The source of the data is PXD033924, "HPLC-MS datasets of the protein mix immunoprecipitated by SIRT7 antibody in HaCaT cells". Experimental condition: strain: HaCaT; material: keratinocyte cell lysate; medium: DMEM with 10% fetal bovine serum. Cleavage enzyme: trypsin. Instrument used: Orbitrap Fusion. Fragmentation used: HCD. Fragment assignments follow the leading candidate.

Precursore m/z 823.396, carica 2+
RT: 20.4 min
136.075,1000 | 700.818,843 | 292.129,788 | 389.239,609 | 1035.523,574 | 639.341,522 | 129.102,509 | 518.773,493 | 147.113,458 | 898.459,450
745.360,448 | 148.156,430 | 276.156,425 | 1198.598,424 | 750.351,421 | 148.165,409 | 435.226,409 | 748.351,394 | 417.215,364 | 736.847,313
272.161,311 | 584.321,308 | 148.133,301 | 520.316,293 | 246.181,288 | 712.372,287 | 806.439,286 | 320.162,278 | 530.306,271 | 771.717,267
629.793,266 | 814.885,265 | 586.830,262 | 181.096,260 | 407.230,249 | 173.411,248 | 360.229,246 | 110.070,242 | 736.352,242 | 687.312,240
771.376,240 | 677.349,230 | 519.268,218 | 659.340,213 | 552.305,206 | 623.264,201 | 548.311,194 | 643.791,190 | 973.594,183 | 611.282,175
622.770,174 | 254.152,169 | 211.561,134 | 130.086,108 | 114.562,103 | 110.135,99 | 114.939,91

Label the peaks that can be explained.
147.11 = y1 | 246.18 = y2 | 360.23 = y3 | 584.32 = y5 | 712.37 = y6 | 898.46 = y7 | 1035.52 = y8 | 1198.60 = y9 | 745.36 = y11++ | 320.16 = b3 | 611.28 = b5 | 748.35 = b6 | 643.79 = b10++ | 700.82 = b11++ | 750.35 = b12++ | 130.09 = y1-NH3 | 736.35 = y11-H2O++ | 736.85 = y11-NH3++ | 129.10 = a2 | 814.89 = parent-NH3++ | 110.07 = imm(H) | 136.08 = imm(Y)

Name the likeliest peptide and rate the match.
GVYQYHWQSHNVK (0.99)

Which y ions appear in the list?
y1, y2, y3, y5, y6, y7, y8, y9 and y11.